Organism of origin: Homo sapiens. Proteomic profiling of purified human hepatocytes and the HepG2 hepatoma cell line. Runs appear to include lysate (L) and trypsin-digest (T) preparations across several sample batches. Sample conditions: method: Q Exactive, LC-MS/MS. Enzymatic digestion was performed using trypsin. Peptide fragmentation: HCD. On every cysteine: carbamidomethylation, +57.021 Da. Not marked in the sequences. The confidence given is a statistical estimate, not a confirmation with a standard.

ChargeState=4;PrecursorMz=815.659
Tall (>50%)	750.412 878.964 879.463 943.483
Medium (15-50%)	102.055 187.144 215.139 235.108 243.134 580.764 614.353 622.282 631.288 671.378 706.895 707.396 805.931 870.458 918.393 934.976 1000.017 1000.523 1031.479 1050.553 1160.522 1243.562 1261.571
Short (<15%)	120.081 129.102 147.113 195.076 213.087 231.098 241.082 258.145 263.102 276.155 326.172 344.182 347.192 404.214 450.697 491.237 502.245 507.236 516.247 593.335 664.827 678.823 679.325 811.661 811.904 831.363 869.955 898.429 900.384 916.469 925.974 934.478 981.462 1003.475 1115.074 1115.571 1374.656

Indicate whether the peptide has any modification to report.
No reportable modification.

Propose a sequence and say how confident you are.
DFPRGEESLETLEEQSAGVIRNTSPLGAEK (confidence 0.99)

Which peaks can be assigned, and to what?
* 102.055 = imm E
* 120.081 = imm F
* 129.102 = y1-18
* 147.113 = y1
* 187.144 = int TL-28
* 213.087 = int ET-18
* 215.139 = int TL
* 231.098 = int ET
* 235.108 = a2
* 243.134 = int LE
* 258.145 = y2-18
* 263.102 = b2
* 276.155 = y2
* 326.172 = int LET-18
* 344.182 = int LET
* 347.192 = y3
* 404.214 = y4
* 450.697 = b8-18^2
* 507.236 = b9-18^2
* 580.764 = b10^2
* 593.335 = y11^2
* 614.353 = y6
* 622.282 = b11-18^2
* 631.288 = b11^2
* 671.378 = y13^2
* 678.823 = b12-18^2
* 679.325 = b12-17^2
* 706.895 = y14^2
* 707.396 = y14^2 iso1
* 750.412 = y15^2
* 805.931 = y16-17^2
* 831.363 = b7
* 869.955 = y17-18^2
* 870.458 = y17-17^2
* 878.964 = y17^2
* 879.463 = y17^2 iso1
* 900.384 = b8-18
* 916.469 = y9
* 918.393 = b8
* 934.478 = y18-18^2
* 934.976 = y18-17^2
* 943.483 = y18^2
* 1000.017 = y19^2
* 1000.523 = y19^2 iso1
* 1031.479 = b9
* 1050.553 = y20^2
* 1115.074 = y21^2
* 1115.571 = y21^2 iso1
* 1160.522 = b10
* 1243.562 = b11-18
* 1261.571 = b11
* 1374.656 = b12

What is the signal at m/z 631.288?
The ion at m/z 631.288 is b11^2, corresponding to the first 11 residues (DFPRGEESLET), charge 2+.